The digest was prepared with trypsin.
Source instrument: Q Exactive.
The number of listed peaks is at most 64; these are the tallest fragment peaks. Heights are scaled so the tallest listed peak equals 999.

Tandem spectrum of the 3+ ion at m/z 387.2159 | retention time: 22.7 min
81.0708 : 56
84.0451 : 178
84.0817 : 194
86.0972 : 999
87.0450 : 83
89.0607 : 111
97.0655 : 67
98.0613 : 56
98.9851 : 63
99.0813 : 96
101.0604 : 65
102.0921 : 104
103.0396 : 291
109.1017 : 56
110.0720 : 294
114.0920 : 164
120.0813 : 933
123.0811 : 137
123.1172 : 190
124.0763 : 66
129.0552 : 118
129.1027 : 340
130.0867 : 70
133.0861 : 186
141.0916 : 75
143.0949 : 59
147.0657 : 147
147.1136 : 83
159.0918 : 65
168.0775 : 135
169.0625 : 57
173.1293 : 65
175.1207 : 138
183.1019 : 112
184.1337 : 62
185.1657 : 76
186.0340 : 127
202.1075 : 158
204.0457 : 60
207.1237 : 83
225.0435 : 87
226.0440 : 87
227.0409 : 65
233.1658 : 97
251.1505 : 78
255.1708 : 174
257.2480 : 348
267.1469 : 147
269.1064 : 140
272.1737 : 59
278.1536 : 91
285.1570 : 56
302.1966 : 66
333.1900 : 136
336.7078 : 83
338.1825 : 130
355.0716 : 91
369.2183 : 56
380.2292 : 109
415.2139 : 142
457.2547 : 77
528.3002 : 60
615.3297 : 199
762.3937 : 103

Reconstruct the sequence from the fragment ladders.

Given a precursor m/z of 387.2159 and a charge of 3+, the neutral mass equals 1158.626 Da.

y series read C-terminus first; origin at water plus a proton (19.018):
y1 147.1136: +128.0958 = K
y2 278.1536: +131.0400 = M
y3 415.2139: +137.0603 = H
y4 528.3002: +113.0863 = L/I
y5 615.3297: +87.0295 = S
y6 762.3937: +147.0640 = F
Final y -> MH+: 397.24 = a gap, not read here

Result: [397.24 Da]FSLHMK, incomplete where a mass is shown. L = Leu or Ile.

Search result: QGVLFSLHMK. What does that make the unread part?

397.24 Da is QGVL, whose residues add up to 397.233.
Peptide mass: 1158.622 Da (calculated).

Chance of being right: 0.99
Assigned peaks: immonium Q-NH3 84.05, immonium K-NH3 84.08, immonium L/I 86.10, immonium H 110.07, immonium F 120.08, y1-H2O 129.10, y1-NH3 130.09, y1 147.11, b2-H2O 168.08, b2-NH3 169.06, b3-H2O 267.15, y2 278.15, b3 285.16, internal SLH 338.18, b4-H2O 380.23, y3 415.21, y4 528.30, y5 615.33, y6 762.39